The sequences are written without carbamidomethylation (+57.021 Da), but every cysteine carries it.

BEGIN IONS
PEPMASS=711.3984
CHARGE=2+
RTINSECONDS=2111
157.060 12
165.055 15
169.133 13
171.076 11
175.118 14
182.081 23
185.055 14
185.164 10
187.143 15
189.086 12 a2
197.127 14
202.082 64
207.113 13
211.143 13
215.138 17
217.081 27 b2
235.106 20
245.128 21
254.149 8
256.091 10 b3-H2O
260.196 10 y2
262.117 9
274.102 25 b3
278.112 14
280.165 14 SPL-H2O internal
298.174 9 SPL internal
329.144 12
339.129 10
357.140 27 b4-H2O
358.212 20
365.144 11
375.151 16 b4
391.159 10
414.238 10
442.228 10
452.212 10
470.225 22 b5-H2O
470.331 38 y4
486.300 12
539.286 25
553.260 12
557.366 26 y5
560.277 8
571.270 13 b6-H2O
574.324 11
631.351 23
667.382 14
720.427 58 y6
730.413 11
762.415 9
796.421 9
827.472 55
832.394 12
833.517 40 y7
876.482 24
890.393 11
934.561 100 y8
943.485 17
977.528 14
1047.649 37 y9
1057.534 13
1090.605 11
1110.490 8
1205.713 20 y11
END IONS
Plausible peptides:
1) TDGTLTIYSPLIK | 99%
Formula: C65H108N14O21
Calculated mass: 1420.7813 Da
Cleavages seen: 9 of 12
Observed mass: 1420.782 Da
Order not shown by the fragments: T1-D2, P10-L11, I12-K13

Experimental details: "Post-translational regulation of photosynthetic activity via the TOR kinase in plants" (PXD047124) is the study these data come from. Sample origin: Nicotiana benthamiana. Sample conditions: material: leaf; treatment: biotin labelling; extract: streptavidin enrichment of biotinylated proteins. Digestion: trypsin. The mass spectrometer used was Q Exactive, with HCD as the fragmentation method.